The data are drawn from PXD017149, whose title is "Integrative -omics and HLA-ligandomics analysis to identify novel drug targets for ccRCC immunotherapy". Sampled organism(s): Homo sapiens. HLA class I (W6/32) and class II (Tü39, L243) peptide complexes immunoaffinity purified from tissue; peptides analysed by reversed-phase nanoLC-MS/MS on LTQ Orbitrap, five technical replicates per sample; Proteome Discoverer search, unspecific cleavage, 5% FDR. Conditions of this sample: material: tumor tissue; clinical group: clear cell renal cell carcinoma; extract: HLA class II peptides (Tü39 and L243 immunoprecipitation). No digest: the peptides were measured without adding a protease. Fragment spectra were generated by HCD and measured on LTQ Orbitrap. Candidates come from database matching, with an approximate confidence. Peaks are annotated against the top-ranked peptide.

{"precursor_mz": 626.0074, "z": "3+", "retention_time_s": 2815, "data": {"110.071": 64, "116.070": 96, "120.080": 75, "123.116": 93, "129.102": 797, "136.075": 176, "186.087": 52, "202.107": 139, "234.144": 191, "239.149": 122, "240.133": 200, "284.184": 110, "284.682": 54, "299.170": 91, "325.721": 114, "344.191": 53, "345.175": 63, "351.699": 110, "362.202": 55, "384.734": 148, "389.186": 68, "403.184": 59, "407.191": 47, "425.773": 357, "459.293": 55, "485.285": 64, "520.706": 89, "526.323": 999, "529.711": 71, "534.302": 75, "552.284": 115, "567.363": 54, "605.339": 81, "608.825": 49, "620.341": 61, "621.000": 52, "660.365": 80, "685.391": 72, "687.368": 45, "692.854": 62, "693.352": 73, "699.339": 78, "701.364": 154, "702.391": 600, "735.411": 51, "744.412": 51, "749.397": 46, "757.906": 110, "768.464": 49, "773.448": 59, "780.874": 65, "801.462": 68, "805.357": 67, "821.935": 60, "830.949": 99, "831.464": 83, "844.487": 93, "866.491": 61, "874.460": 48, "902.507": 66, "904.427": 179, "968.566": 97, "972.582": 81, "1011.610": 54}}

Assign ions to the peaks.
imm H (110.071) | imm F (120.080) | imm Y (136.075) | y2 (234.144) | AIN internal (299.170) | y3-H2O (344.191) | y3-NH3 (345.175) | y3 (362.202) | b6++ (403.184) | b3 (407.191) | b9++ (552.284) | b10++ (608.825) | y6 (660.365) | b12-NH3++ (692.854) | b12-NH3++ isotope (693.352) | b12++ (701.364) | y13++ (735.411) | b13-NH3++ (749.397) | b13++ (757.906) | y7 (773.448) | b6 (805.357) | b14++ (821.935) | y8 (844.487) | y15++ (874.460) | b7 (904.427) | y9 (972.582)

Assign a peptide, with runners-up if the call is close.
{"KYDHNFVKAINAIQKS": "confident"}

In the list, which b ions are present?
b3, b6, b7, b9, b10, b12, b13 and b14.